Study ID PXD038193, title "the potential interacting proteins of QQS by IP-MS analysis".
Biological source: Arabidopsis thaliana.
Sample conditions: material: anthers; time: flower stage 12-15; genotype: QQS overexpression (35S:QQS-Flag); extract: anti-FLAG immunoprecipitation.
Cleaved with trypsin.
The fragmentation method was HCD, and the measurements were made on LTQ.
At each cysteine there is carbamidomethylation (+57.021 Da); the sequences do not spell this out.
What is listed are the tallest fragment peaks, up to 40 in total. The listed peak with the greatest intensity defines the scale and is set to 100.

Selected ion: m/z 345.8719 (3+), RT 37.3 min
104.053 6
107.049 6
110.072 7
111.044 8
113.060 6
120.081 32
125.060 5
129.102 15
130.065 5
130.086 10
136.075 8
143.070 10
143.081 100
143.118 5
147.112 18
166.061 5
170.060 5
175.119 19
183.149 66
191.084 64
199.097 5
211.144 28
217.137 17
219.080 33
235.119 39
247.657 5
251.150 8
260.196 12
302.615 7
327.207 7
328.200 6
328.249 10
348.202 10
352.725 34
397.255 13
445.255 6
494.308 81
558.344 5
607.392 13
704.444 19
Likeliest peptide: SMLPLPHLK
ID confidence: very high
Not ruled out: none close
Modified residues: none
Precursor error: -0.8 ppm
Backbone bonds with an ion: 7 of 8
Neutral mass: 1034.594 Da
Residues whose order the peaks leave open: S1-M2
Peak labels: 104.053 = imm M, 110.072 = imm H, 129.102 = y1-H2O+, 130.086 = y1-NH3+, 147.112 = y1+, 183.149 = int LP-CO, 191.084 = a2+, 211.144 = int LP, 219.080 = b2+, 235.119 = int PH, 247.657 = y4++, 251.150 = int HL, 260.196 = y2+, 348.202 = int LPH, 352.725 = y6++, 397.255 = y3+, 445.255 = b8++, 494.308 = y4+, 607.392 = y5+, 704.444 = y6+